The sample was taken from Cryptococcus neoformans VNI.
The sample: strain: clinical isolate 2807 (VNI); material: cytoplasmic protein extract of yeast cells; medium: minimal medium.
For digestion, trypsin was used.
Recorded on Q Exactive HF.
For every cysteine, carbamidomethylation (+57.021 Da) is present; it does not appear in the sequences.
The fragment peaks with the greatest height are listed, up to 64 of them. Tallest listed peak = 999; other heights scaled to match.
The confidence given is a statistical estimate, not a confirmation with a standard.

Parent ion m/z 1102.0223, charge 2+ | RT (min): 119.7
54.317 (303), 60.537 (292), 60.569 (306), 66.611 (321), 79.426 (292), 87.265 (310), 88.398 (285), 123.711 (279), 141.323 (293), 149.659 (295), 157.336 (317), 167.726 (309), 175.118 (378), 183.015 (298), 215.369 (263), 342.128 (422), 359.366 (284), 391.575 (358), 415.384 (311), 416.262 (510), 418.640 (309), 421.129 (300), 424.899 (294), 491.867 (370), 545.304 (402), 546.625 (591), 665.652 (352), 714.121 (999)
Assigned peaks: 175.118 is y1, 416.262 is y3, 545.304 is y4
Peptide: ISPEDMGLWDDSQIAELQR, low
Measured neutral mass: 2202.030 Da